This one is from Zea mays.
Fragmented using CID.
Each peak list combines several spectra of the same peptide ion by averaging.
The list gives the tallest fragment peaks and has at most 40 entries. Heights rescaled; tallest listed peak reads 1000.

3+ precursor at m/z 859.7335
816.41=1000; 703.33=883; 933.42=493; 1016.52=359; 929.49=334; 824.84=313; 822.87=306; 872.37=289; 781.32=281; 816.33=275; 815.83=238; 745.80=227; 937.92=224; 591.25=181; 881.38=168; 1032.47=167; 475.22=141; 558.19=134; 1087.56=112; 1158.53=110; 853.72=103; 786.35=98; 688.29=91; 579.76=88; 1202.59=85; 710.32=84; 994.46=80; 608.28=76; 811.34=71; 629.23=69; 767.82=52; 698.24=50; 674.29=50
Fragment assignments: 475.22 -> y4, 703.33 -> y6, 816.41 -> y7, 929.49 -> y8, 1016.52 -> y9, 1087.56 -> y10, 1202.59 -> y11, 710.32 -> y13 2+, 822.87 -> y15 2+, 786.35 -> b6, 933.42 -> b7, 1158.53 -> b9, 579.76 -> b9 2+, 608.28 -> b10 2+, 688.29 -> b11 2+, 745.80 -> b12 2+, 781.32 -> b13 2+, 824.84 -> b14 2+, 881.38 -> b15 2+, 937.92 -> b16 2+, 994.46 -> b17 2+, 815.83 -> b14-H2O 2+, 872.37 -> b15-H2O 2+, 853.72 -> parent-H2O 3+, 558.19 -> internal PQGC[Carbamidomethyl]D, 629.23 -> internal PQGC[Carbamidomethyl]DA, 816.33 -> b14-H2O 2+ isotope
Peptide candidates:
  LLFHDC[Carbamidomethyl]FPQGC[Carbamidomethyl]DASILLDNGER (99%)
Modified residues: carbamidomethylation on C6 and carbamidomethylation on C11; Formula: C111H169N31O36S2; Intensity explained: 92%; Cleavages seen: 12 of 21; Order taken from the database: L1-C6, P8-Q9, N19-R22